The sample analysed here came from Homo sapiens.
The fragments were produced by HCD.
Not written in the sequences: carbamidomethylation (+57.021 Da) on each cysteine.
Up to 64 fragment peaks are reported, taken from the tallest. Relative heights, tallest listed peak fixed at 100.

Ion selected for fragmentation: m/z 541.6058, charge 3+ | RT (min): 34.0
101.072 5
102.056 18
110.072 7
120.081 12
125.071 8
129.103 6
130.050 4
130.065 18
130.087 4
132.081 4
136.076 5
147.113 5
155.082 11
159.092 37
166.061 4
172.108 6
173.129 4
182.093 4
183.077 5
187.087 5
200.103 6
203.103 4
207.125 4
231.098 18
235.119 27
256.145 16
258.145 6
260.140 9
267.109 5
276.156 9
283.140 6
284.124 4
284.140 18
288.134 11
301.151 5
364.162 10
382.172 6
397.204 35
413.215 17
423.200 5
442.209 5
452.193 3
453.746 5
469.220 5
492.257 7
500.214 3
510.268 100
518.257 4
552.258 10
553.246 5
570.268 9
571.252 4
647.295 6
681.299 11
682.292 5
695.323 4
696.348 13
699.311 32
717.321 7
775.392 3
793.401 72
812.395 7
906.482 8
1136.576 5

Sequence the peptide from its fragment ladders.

Precursor: m/z 541.6058; charge: 3+; neutral mass: 1621.796 Da.

The y ions, taken from the C-terminus, build up from water plus a proton (19.018):
y1 147.113: +128.095 = K
y2 276.156: +129.043 = E
y3 413.215: +137.059 = H
y4 510.268: +97.053 = P
y5 696.348: +186.080 = W
y6 793.401: +97.053 = P
y7 906.482: +113.081 = L/I
y9 1136.576: +230.094 = a gap that may be E + T, or M + V (this step gives no order)
Subtract the last y ion from the whole peptide (MH+): 486.23 = an unresolved gap

From a start of one proton (1.007), the b ions read from the N-terminal end:
b2 200.103: +199.096 = a gap that may be A + Q (this step gives no order)
b3 301.151: +101.048 = T
b? 717.321: +416.170 = an unresolved gap

b 301.151 plus y 1136.576 differs from the neutral mass plus two protons by 186.08 = W

Combined: (199.096 Da)TW(230.094 Da)LPWPHEK. These steps give only the mass of each gap. I and L are not distinguished.

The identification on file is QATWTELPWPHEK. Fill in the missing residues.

199.096 = QA (calculated 199.096)
230.094 = TE (calculated 230.090)
Peptide mass: 1621.789 Da (calculated).

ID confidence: 99%
Peaks accounted for:
  510.268 y(4)
  793.401 y(6)
  159.092 immonium W
  397.204 y(6)²⁺
  699.311 b(6)-H2O
  235.119 internal PH
  102.056 immonium E
  231.098 internal TE
  284.140 internal PW
  413.215 y(3)
  256.145 internal PW-CO
  696.348 y(5)
  288.134 internal TW
  364.162 internal PHE
  570.268 b(5)-H2O
  276.156 y(2)
  260.140 internal TW-CO
  906.482 y(7)
  492.257 y(4)-H2O
  110.072 immonium H
  717.321 b(6)
  812.395 b(7)-H2O
  647.295 internal PWPHE
  172.108 a(2)
  200.103 b(2)
  283.140 b(3)-H2O
  258.145 y(2)-H2O
  129.103 y(1)-H2O
  147.113 y(1)
  101.072 a(1)
  469.220 b(4)-H2O
  1136.576 y(9)
  267.109 internal HE
  453.746 y(7)²⁺
  301.151 b(3)
  183.077 b(2)-NH3
  203.103 internal TE-CO
  182.093 b(2)-H2O
  130.087 y(1)-NH3
  207.125 internal PH-CO
  284.124 b(3)-NH3
  571.252 b(5)-NH3
  775.392 y(6)-H2O